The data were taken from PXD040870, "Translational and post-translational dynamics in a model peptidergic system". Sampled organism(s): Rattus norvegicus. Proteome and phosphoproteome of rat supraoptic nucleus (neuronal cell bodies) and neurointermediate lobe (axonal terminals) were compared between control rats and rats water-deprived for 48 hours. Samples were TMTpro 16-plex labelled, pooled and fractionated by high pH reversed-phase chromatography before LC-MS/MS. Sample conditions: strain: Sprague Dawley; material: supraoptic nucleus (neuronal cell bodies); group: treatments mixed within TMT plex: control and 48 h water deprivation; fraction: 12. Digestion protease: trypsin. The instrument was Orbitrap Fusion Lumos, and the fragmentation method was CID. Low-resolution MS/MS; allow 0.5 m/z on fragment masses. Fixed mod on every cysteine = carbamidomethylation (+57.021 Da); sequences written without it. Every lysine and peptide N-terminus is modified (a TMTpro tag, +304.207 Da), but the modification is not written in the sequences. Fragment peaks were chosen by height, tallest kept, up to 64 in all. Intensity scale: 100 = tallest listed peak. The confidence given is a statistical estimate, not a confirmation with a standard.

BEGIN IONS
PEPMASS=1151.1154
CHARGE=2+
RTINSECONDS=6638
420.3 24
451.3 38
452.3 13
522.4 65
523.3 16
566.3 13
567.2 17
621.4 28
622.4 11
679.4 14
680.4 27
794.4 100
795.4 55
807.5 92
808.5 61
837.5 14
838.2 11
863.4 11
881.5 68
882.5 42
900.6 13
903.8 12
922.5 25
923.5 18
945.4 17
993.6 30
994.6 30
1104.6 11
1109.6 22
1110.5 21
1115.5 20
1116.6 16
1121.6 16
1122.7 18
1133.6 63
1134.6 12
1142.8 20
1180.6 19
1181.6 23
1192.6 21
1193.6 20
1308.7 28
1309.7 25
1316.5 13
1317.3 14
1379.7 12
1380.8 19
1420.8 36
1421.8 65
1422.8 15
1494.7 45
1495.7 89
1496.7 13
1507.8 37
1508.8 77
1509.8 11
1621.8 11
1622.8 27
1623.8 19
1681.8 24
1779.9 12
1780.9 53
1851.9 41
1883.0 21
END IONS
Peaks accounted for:
* 451.3 = y1
* 522.4 = y2
* 621.4 = y3
* 807.5 = y4
* 922.5 = y5
* 993.6 = y6
* 1121.6 = y7
* 1192.6 = y8
* 1420.8 = y10
* 1507.8 = y11
* 1622.8 = y12
* 1883.0 = y14
* 566.3 = b2
* 679.4 = b3
* 794.4 = b4
* 881.5 = b5
* 1109.6 = b7
* 1180.6 = b8
* 1308.7 = b9
* 1379.7 = b10
* 1494.7 = b11
* 1779.9 = b13
* 1104.6 = y7-NH3
* 863.4 = b5-H2O
* 452.3 = y1 13C
* 523.3 = y2 13C
* 622.4 = y3 13C
* 795.4 = b4 13C
* 808.5 = y4 13C
* 882.5 = b5 13C
* 923.5 = y5 13C
* 1193.6 = y8 13C
* 1309.7 = b9 13C
* 1623.8 = y12 13C
Putative peptide: NFIN[+0.9840]SPMAQADWVAK (prob. 0.70) or N[+0.9840]FINSPMAQADWVAK (prob. 0.30)